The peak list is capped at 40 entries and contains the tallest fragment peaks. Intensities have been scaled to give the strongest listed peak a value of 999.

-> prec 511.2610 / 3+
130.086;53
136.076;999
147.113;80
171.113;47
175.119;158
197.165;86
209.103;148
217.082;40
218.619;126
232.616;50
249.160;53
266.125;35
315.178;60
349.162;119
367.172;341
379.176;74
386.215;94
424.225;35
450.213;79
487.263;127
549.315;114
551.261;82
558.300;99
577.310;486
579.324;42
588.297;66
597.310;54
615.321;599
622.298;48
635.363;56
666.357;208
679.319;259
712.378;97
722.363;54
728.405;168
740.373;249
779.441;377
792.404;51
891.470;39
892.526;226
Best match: HAGTPLYLGATAGM(+15.99)R
Estimated confidence: near certain
Mods: oxidation on M14; Calculated mass: 1530.7613 Da; Mass error: -0.1 ppm; Explained intensity: 76%; Backbone bonds with an ion: 12 of 14; Protein match: Ectonucleoside triphosphate diphosphohydrolase 2 (ENTPD2, Q9Y5L3); Taxon: Homo sapiens; Observed mass: 1530.761 Da
Annotation: 136.08 is imm Y, 171.11 is LG internal, 175.12 is y(1), 209.10 is b(2), 232.62 is b(5)^2, 266.13 is b(3), 315.18 is y(3)-CH4SO, 349.16 is b(4)-H2O, 367.17 is b(4), 379.18 is y(3), 386.22 is y(4)-CH4SO, 450.21 is y(4), 487.26 is y(5)-CH4SO, 549.32 is a(6), 551.26 is y(5), 558.30 is y(6)-CH4SO, 577.31 is b(6), 615.32 is y(7)-CH4SO, 622.30 is y(6), 679.32 is y(7), 712.38 is a(7), 722.36 is b(7)-H2O, 728.41 is y(8)-CH4SO, 740.37 is b(7), 792.40 is y(8), 891.47 is y(9)-CH4SO

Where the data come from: The specimen is from Homo sapiens. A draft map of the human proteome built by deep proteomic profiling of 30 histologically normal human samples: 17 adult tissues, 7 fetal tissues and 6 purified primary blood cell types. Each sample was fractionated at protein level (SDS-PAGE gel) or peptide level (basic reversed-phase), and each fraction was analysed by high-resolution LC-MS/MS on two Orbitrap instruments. Sample conditions: clinical group: histologically normal; time: fetal; material: ovary; extract: SDS-PAGE gel protein fractionation; method: gel fractionation, LTQ Orbitrap Velos; fraction: 11. The enzyme used for digestion was trypsin. The experiment used HCD for fragmentation.